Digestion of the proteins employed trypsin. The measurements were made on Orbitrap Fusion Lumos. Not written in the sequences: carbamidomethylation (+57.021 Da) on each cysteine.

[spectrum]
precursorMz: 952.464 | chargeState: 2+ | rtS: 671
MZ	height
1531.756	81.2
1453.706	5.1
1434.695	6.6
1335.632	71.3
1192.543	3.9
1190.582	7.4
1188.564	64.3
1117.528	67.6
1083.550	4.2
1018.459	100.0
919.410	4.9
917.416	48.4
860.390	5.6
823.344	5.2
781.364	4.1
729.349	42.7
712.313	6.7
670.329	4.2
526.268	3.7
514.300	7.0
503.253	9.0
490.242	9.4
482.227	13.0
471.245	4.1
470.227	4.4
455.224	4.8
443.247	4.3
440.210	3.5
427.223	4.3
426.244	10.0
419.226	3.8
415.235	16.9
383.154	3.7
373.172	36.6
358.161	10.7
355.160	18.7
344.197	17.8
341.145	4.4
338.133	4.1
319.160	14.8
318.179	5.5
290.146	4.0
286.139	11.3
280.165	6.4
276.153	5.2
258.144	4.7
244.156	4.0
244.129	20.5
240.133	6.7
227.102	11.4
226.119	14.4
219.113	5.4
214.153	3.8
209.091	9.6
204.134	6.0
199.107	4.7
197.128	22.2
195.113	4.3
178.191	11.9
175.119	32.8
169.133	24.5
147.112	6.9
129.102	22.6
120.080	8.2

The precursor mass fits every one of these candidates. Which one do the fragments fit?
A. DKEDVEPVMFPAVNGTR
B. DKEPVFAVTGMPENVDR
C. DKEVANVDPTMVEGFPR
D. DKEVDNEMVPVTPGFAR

B
Series b and y, matched ions: 5 for A, 15 for B, 4 for C and 4 for D.

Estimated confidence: very strong, 99%
Fragment matches: 120.080 imm(F); 169.133 internal PV-28; 175.119 y1; 197.128 internal PV; 219.113 internal FA; 226.119 b2-18; 227.102 b2-17; 240.133 internal KE-18; 244.129 b2; 258.144 internal KE; 290.146 y2; 318.179 internal VFA; 341.145 internal PEN; 344.197 internal PVF; 355.160 b3-18; 373.172 b3; 415.235 internal PVFA; 419.226 internal FAVT; 440.210 internal PENV; 470.227 b4; 503.253 y4; 514.300 internal PVFAV; 712.313 y6-17; 729.349 y6; 860.390 y7; 917.416 y8; 1018.459 y9; 1117.528 y10; 1188.564 y11; 1335.632 y12; 1434.695 y13; 1531.756 y14